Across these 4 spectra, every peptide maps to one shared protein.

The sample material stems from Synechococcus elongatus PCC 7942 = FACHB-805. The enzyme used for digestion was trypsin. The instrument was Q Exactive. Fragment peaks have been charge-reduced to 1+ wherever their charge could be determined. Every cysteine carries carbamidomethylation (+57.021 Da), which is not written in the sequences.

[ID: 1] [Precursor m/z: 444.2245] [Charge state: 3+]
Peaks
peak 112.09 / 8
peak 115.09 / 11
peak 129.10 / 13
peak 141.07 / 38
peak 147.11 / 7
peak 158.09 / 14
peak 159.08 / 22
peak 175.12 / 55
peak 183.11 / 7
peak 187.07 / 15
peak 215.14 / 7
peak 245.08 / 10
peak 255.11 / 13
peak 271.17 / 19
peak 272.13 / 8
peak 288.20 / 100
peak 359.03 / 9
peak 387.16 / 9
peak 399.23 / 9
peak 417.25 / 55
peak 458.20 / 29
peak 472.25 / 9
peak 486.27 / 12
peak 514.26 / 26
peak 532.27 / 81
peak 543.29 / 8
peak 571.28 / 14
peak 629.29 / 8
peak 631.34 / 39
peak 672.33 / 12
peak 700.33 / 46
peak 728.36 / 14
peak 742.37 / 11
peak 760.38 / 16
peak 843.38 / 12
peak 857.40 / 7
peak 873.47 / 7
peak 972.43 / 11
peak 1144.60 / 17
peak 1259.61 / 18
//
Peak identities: {"y1": 175.12, "y2": 288.20, "y3": 417.25, "y4": 532.27, "y5": 631.34, "y6": 760.38, "y7": 873.47, "y9": 1144.60, "y10": 1259.61, "b2": 187.07, "b4": 458.20, "b5": 571.28, "b6": 700.33, "y1-NH3": 158.09, "y2-NH3": 271.17, "y3-H2O": 399.23, "y4-H2O": 514.26, "y6-H2O": 742.37, "a2": 159.08, "a5": 543.29, "a6": 672.33, "DE internal": 245.08, "DR internal": 272.13, "DDR internal": 387.16, "imm R-NH3": 112.09}
Putative peptide: ADDRIEVDELR
Assignment confidence: firm, 99%
Competing matches: none close

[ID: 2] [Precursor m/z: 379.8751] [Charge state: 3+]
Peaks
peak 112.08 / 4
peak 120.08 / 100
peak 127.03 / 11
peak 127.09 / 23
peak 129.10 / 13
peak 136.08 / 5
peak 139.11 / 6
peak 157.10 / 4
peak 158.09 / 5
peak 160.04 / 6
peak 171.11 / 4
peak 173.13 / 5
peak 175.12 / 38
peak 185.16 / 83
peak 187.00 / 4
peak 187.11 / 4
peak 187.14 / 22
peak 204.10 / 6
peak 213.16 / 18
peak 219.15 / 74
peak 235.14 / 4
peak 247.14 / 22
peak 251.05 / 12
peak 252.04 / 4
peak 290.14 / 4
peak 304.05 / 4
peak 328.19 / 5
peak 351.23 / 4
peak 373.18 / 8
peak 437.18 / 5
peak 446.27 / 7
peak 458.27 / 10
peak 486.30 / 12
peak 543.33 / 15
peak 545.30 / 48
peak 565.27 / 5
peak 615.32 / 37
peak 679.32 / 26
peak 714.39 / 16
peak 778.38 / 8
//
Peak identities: {"y1": 175.12, "y2": 290.14, "y3": 437.18, "y4": 565.27, "y5": 679.32, "y6": 778.38, "b2": 213.16, "y1-NH3": 158.09, "y5-CH4SO": 615.32, "y6-CH4SO": 714.39, "a2": 185.16, "VF-CO internal": 219.15, "VF internal": 247.14, "imm F": 120.08}
Putative peptide: IVFVNKM[Oxidation]DR
Assignment confidence: firm, 99%
Competing matches: none close

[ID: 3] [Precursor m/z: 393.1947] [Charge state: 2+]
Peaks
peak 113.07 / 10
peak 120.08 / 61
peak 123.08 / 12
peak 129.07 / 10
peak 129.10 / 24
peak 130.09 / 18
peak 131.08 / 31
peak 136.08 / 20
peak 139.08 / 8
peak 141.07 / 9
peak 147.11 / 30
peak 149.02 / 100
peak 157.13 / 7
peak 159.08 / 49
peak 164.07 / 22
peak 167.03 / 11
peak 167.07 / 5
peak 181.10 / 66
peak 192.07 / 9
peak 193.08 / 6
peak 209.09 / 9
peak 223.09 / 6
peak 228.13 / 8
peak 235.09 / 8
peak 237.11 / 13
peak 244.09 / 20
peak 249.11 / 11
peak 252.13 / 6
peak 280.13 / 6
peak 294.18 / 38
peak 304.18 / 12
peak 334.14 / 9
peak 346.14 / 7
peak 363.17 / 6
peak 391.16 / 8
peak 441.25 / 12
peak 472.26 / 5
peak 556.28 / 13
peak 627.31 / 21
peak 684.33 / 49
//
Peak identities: {"y1": 147.11, "y2": 294.18, "y3": 441.25, "y4": 556.28, "y5": 627.31, "y6": 684.33, "b2": 159.08, "y1-H2O": 129.10, "y1-NH3": 130.09, "b2-H2O": 141.07, "a2": 131.08, "GA internal": 129.07, "GAD internal": 244.09, "ADF internal": 334.14, "GADF internal": 391.16, "imm F": 120.08}
Putative peptide: TGADFFK
Assignment confidence: firm, 99%
Competing matches: none close

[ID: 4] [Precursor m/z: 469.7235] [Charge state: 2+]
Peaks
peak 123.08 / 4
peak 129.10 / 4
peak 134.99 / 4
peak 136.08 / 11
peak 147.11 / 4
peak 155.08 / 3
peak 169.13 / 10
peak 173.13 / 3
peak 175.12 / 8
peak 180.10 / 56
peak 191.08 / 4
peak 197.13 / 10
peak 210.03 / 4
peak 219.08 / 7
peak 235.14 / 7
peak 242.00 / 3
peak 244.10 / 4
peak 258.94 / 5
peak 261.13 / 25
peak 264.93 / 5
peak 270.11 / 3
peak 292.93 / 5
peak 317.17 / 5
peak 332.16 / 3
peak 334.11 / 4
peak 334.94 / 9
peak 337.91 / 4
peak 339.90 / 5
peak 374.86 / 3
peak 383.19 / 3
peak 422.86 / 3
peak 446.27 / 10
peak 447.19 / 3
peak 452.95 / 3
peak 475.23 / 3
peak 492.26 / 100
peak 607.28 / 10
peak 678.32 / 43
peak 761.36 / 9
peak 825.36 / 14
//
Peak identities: {"y1": 175.12, "y4": 492.26, "y5": 607.28, "y6": 678.32, "y7": 825.36, "b2": 261.13, "b3": 332.16, "b4": 447.19, "y4-NH3": 475.23, "y7-CH4SO": 761.36, "b2-CH4SO": 197.13, "b4-CH4SO": 383.19, "M[Oxidation]A-CO internal": 191.08, "M[Oxidation]A internal": 219.08, "M[Oxidation]AD internal": 334.11, "imm Y": 136.08}
Putative peptide: IM[Oxidation]ADPYGR
Assignment confidence: firm, 99%
Competing matches: none close

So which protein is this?
Elongation factor G (fusA, Q31PV4).

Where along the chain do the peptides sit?
IVFVNKMDR (131-139), TGADFFK (140-146), IMADPYGR (317-324), ADDRIEVDELR (360-370).

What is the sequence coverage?
Covered: 35 of 694 residues = 5%.